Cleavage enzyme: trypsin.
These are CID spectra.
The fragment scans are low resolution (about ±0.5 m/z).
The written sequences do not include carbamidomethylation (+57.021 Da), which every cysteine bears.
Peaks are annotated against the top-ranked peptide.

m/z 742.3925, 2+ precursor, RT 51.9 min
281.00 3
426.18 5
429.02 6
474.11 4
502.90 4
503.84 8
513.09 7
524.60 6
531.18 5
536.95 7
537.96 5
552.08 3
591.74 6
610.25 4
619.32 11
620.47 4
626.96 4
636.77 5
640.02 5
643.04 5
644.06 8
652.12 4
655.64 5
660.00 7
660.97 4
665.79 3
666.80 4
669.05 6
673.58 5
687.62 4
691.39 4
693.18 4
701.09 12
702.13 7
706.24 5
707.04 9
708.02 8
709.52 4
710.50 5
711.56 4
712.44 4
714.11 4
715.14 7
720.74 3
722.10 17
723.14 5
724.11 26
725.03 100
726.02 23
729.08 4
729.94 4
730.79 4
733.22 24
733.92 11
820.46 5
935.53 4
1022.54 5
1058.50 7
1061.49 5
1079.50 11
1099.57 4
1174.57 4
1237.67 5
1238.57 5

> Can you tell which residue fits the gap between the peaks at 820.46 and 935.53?
The peaks are 115.07 apart, matching aspartate (D) with residue mass 115.03.

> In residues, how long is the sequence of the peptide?
Peptide length = 14 residues.

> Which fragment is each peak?
820.46 [y7], 935.53 [y8], 1022.54 [y9], 1079.50 [y10], 1237.67 [y12], 619.32 [y12^2], 1174.57 [b12], 531.18 [b6-18], 733.22 [prec-18^2]

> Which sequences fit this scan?
VFSAGSDGQVILYK
Confidence: almost certain, 99%

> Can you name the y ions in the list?
y7, y8, y9, y10 and y12.

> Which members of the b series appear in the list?
b12.

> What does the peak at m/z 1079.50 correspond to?
The ion at m/z 1079.50 is y10, corresponding to the last 10 residues (GSDGQVILYK), charge 1+.

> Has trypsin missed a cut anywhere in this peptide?
Missed cleavages: none.